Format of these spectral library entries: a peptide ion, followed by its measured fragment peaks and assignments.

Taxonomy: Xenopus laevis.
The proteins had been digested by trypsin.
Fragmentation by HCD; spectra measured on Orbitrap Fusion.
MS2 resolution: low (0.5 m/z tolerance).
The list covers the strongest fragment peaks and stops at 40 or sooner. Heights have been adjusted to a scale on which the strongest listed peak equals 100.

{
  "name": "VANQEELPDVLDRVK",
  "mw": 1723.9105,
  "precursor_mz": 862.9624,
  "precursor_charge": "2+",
  "mz_array": [129.1, 130.2, 147.1, 171.1, 175.2, 185.1, 212.1, 213.1, 243.1, 258.1, 276.2, 372.2, 428.2, 454.3, 542.3, 563.6, 599.3, 630.3, 671.3, 729.4, 754.8, 756.2, 757.0, 778.0, 813.5, 844.5, 845.5, 854.3, 924.5, 941.5, 942.5, 988.6, 1054.6, 1055.6, 1130.6, 1183.7, 1184.6, 1300.6, 1312.7, 1313.6],
  "intensity_array": [54, 21, 24, 24, 23, 21, 19, 36, 22, 16, 16, 17, 23, 16, 20, 21, 17, 19, 19, 19, 19, 56, 23, 23, 25, 24, 31, 32, 17, 100, 53, 16, 42, 28, 18, 29, 34, 16, 28, 17],
  "ann": ["y1-H2O", "", "y1", "b2", "", "", "", "", "", "", "", "", "", "", "b5", "", "", "y5", "b6", "y6", "", "", "", "y13++", "y14++", "y7", "", "prec-H2O++", "y8-NH3", "y8", "y8 M+1", "", "y9", "y9 M+1", "", "y10", "", "", "y11", "y11 M+1"]
}
Est. probability: 0.99

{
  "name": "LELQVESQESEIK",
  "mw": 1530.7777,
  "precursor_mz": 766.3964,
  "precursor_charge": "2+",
  "mz_array": [129.2, 130.1, 136.1, 147.1, 173.1, 187.2, 201.1, 215.1, 223.2, 242.2, 243.1, 244.2, 310.3, 332.1, 371.3, 476.2, 645.8, 651.4, 702.4, 716.4, 737.6, 820.3, 827.4, 857.7, 893.2, 931.5, 949.4, 950.4, 974.4, 975.3, 1048.4, 1049.5, 1058.0, 1088.4, 1158.9, 1159.5, 1176.5, 1177.5, 1289.7, 1290.6],
  "intensity_array": [56, 30, 40, 34, 58, 24, 23, 67, 24, 53, 100, 45, 21, 18, 19, 18, 21, 16, 58, 16, 19, 46, 18, 23, 18, 21, 71, 44, 27, 48, 82, 60, 21, 30, 20, 19, 25, 16, 24, 22],
  "ann": ["", "", "", "y1", "", "", "", "a2", "", "y2-H2O", "b2", "", "", "", "y3-H2O", "y4", "", "", "", "y6-NH3", "", "y7", "", "", "", "y8-H2O", "y8", "y8 M+1", "", "", "y9", "y9 M+1", "", "", "", "y10-NH3", "y10", "y10 M+1", "y11", "y11 M+1"]
}
Est. probability: 0.99

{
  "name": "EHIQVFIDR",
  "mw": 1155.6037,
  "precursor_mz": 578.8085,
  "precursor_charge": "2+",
  "mz_array": [129.1, 130.1, 136.1, 147.1, 175.2, 185.1, 219.2, 221.1, 249.1, 250.0, 267.1, 286.5, 346.1, 355.2, 356.2, 357.1, 362.2, 380.2, 412.2, 456.3, 465.4, 473.0, 480.3, 490.2, 514.2, 515.2, 550.3, 570.1, 649.3, 650.3, 754.5, 760.4, 775.5, 777.4, 778.4, 783.2, 890.5, 891.4, 944.5, 945.6],
  "intensity_array": [100, 31, 37, 51, 73, 26, 36, 37, 97, 32, 96, 44, 34, 25, 25, 24, 29, 53, 27, 20, 27, 21, 23, 24, 37, 49, 48, 52, 36, 23, 19, 22, 21, 89, 55, 19, 83, 74, 19, 30],
  "ann": ["", "", "", "", "y1", "", "", "", "b2-H2O", "", "b2", "", "", "", "", "", "b3-H2O", "b3", "", "", "", "", "", "b4-H2O", "y8++", "", "y4", "prec-H2O++", "y5", "", "b6", "y6-NH3", "", "y6", "y6 M+1", "", "y7", "", "", ""]
}
Est. probability: 0.99